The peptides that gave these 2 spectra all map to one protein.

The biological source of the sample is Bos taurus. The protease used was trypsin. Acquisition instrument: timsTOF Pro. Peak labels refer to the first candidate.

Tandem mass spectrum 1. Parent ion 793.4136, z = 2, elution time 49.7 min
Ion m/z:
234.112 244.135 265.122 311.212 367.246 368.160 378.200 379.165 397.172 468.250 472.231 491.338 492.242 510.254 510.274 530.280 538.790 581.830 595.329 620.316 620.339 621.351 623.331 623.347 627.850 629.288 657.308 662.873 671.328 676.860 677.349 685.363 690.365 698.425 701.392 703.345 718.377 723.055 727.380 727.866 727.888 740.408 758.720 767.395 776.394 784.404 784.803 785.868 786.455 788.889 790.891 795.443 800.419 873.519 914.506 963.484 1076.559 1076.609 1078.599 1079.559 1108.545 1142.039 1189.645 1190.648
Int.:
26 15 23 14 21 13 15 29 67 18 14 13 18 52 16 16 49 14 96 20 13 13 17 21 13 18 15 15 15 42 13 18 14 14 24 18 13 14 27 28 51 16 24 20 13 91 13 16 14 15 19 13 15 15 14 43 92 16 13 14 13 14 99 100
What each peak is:
1190.648 b10 iso1
1189.645 b10
595.329 b10^2
1076.559 b9
784.404 p-18^2
397.172 y3
510.254 y4
538.790 b9^2
963.484 b8
676.860 b11^2
379.165 y3-18
727.866 y12-18^2
727.380 b12^2
234.112 y2
623.347 y5
492.242 b4
530.280 b9-17^2
378.200 int(LYT)
718.377 b12-18^2
620.339 b5
Rank 1: LYNTKDDLLLYTN (near certain)

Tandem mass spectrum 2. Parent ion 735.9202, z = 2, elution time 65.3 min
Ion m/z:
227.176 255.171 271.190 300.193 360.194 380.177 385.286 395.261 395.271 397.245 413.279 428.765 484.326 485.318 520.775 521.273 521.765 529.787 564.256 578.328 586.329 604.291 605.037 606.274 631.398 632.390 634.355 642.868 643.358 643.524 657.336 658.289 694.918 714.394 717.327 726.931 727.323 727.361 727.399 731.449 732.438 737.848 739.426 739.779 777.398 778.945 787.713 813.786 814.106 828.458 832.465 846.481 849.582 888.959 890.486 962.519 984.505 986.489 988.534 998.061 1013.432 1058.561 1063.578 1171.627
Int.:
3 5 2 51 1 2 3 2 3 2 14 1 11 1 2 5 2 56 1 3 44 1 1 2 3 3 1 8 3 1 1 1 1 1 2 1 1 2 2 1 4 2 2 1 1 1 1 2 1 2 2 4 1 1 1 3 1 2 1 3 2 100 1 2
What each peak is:
1058.561 y9
529.787 y9^2
300.193 b3
586.329 y10^2
413.279 b4
484.326 y4
642.868 y11^2
521.273 y9-17^2
846.481 y7
732.438 y6
631.398 y5
227.176 int(IL)
828.458 y7-18
395.261 b4-18
1171.627 y10
727.399 p-17^2
520.775 y9-18^2
634.355 y11-17^2
Rank 1: SVILPDNTFPVLR (near certain)

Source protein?
Olfactomedin 4 (OLFM4, F1MVJ8).

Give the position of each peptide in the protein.
SVILPDNTFPVLR (119-131), LYNTKDDLLLYTN (335-347).

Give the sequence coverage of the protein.
Covered residues: 26/540 (5%).